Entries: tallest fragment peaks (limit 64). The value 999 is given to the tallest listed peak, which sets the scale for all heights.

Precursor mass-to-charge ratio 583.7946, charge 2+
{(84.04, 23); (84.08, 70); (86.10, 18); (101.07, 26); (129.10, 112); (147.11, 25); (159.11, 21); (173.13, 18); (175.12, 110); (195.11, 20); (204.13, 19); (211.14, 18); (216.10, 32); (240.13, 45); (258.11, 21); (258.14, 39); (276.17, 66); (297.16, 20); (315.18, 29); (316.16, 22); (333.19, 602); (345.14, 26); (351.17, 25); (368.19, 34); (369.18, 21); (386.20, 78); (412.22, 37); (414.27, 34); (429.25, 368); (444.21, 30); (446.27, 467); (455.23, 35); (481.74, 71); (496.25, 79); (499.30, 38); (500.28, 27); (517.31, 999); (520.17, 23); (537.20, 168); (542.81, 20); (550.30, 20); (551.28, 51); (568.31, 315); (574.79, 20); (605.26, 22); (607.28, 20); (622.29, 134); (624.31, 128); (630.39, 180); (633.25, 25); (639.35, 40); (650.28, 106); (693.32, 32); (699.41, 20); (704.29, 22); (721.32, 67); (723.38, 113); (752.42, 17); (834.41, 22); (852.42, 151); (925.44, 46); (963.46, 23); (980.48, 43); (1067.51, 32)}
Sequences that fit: {"VSQEVQSFSR": 0.99}
Modified residues: none
Theoretical neutral mass: 1165.5728 Da
Precursor error: +1.6 ppm
Explained intensity: 17%
Precursor neutral mass: 1165.575 Da
Stretches of unproven order: S7-S9
Explained peaks:
{(84.04, 23) (immonium E-H2O); (84.08, 70) (n/a); (86.10, 18) (n/a); (101.07, 26) (immonium Q); (129.10, 112) (n/a); (147.11, 25) (n/a); (159.11, 21) (a2); (173.13, 18) (n/a); (175.12, 110) (y1); (195.11, 20) (n/a); (204.13, 19) (n/a); (211.14, 18) (n/a); (216.10, 32) (n/a); (240.13, 45) (n/a); (258.11, 21) (n/a); (258.14, 39) (n/a); (276.17, 66) (n/a); (297.16, 20) (b3-H2O); (315.18, 29) (n/a); (316.16, 22) (n/a); (333.19, 602) (n/a); (345.14, 26) (n/a); (351.17, 25) (n/a); (368.19, 34) (n/a); (369.18, 21) (n/a); (386.20, 78) (n/a); (412.22, 37) (n/a); (414.27, 34) (n/a); (429.25, 368) (n/a); (444.21, 30) (b4); (446.27, 467) (n/a); (455.23, 35) (n/a); (481.74, 71) (y8-H2O^2); (496.25, 79) (y4); (499.30, 38) (n/a); (500.28, 27) (n/a); (517.31, 999) (n/a); (520.17, 23) (n/a); (537.20, 168) (n/a); (542.81, 20) (n/a); (550.30, 20) (n/a); (551.28, 51) (n/a); (568.31, 315) (n/a); (574.79, 20) (precursor-H2O^2); (605.26, 22) (n/a); (607.28, 20) (y5-NH3); (622.29, 134) (n/a); (624.31, 128) (y5); (630.39, 180) (n/a); (633.25, 25) (n/a); (639.35, 40) (n/a); (650.28, 106) (n/a); (693.32, 32) (n/a); (699.41, 20) (n/a); (704.29, 22) (n/a); (721.32, 67) (n/a); (723.38, 113) (y6); (752.42, 17) (n/a); (834.41, 22) (y7-H2O); (852.42, 151) (y7); (925.44, 46) (n/a); (963.46, 23) (y8-NH3); (980.48, 43) (y8); (1067.51, 32) (y9)}

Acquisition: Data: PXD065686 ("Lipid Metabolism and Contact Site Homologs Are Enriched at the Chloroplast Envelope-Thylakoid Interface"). The specimen is from Lathyrus oleraceus. Conditions of this sample: material: chloroplast membrane fraction; extract: sucrose gradient membrane fraction, in-gel tryptic digest. enzyme=trypsin. Measurements were performed with Orbitrap Eclipse as the instrument.